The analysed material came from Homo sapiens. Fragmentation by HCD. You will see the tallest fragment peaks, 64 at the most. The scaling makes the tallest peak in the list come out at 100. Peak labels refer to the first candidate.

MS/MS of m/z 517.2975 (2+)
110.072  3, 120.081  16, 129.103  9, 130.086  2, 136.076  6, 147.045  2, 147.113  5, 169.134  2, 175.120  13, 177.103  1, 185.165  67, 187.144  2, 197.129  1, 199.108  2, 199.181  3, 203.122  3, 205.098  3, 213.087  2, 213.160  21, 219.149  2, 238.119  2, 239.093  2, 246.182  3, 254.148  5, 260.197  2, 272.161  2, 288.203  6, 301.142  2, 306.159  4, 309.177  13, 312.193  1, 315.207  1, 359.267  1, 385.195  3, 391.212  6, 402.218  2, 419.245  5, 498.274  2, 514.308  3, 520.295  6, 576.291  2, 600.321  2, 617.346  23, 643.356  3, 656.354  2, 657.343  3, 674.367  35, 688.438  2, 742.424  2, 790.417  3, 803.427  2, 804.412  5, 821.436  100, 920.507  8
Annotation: imm. F at 120.081, y1 at 175.120, internal FG-CO at 177.103, a2 at 185.165, internal PT at 199.108, internal FG at 205.098, b2 at 213.160, y2 at 306.159, y5^2 at 309.177, internal PTL at 312.193, y3-NH3 at 402.218, y3 at 419.245, b5 at 514.308, y4 at 520.295, y5-NH3 at 600.321, y5 at 617.346, y6-H2O at 656.354, y6-NH3 at 657.343, y6 at 674.367, y7-H2O at 803.427, y7-NH3 at 804.412, y7 at 821.436, y8 at 920.507
Top candidate: IVFGPTLMR (0.99)
Modifications: none; Elemental formula: C48H80N12O11S; Calculated mass: 1032.5790 Da; Error: +1.4 ppm; Backbone bonds with an ion: 8 of 8; Measured neutral mass: 1032.580 Da; Order not shown by the fragments: none